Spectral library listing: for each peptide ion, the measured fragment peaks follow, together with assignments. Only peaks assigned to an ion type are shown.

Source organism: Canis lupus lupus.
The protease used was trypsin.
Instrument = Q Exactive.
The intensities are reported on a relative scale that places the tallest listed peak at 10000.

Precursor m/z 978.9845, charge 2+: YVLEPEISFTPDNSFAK
136.075 4099 "imm Y"
199.107 1025 "internal TP"
215.137 964 "internal LE-CO"
218.149 493 "y2"
227.101 3506 "internal EP"
235.143 6787 "a2"
243.133 2478 "internal LE"
263.138 9741 "b2"
340.185 2006 "internal LEP"
342.201 551 "internal VLE"
376.221 3464 "b3"
427.218 649 "internal PEIS"
452.246 490 "y4"
477.272 764 "a4"
505.265 1180 "b4"
566.293 1283 "y5"
726.854 1641 "y13++"
761.350 713 "y7-NH3"
778.370 6826 "y7"
879.418 3369 "y8"
1026.487 2417 "y9"
1113.517 5142 "y10"
1226.593 1924 "y11"
1355.648 558 "y12"
1434.688 529 "y13-H2O"
1435.680 831 "y13-NH3"
1452.695 10000 "y13"
1563.732 517 "y14-H2O"
1581.727 719 "y14"
Match confidence: confident

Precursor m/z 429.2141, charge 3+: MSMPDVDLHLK
104.053 10000 "imm M"
110.071 1621 "imm H"
129.102 2064 "y1-H2O"
130.086 1356 "y1-NH3"
147.112 1982 "y1"
185.091 999 "internal PD-CO"
191.084 4043 "a2"
201.068 987 "b2-H2O"
213.086 2379 "internal PD"
219.079 2087 "b2"
251.149 1149 "internal LH"
260.195 1148 "y2"
332.107 874 "b3-H2O"
366.175 1082 "internal DLH"
397.253 1589 "y3"
427.181 1165 "internal PDVD"
468.759 5244 "y8++"
625.364 2057 "y5"
677.321 1431 "internal PDVDLH"
724.430 2045 "y6"
839.460 3079 "y7"
936.510 3145 "y8"
Match confidence: confident

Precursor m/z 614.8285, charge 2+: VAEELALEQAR
86.096 1873 "imm L/I"
102.055 1042 "imm E"
143.117 3513 "a2"
171.112 5312 "b2"
175.118 1429 "y1"
201.086 1738 "internal AE"
231.096 688 "internal EE-CO"
241.081 760 "internal EE-H2O"
246.154 747 "y2"
259.091 1876 "internal EE"
300.153 1752 "b3"
330.127 1582 "internal AEE"
374.212 1718 "y3"
429.195 1407 "b4"
443.209 750 "internal AEEL"
503.254 3840 "y4"
687.375 10000 "y6"
800.460 5298 "y7"
929.500 4080 "y8"
1058.545 3792 "y9"
1129.580 1938 "y10"
Match confidence: confident

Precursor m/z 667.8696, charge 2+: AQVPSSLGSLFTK
120.080 1826 "imm F"
129.102 410 "y1-H2O"
147.112 404 "y1"
171.112 308 "internal LG"
172.107 306 "a2"
183.076 1866 "b2-NH3"
185.091 276 "internal PS"
200.102 10000 "b2"
200.138 458 "internal QV-CO"
201.122 395 "internal SL"
228.133 345 "internal QV"
233.164 2224 "internal LF-CO"
261.159 2104 "internal LF"
299.170 1305 "b3"
518.784 1719 "y10++"
652.365 874 "y6"
765.442 334 "y7"
852.483 637 "y8"
939.508 1043 "y9"
1018.549 498 "y10-H2O"
1036.563 7217 "y10"
1135.630 943 "y11"
Match confidence: confident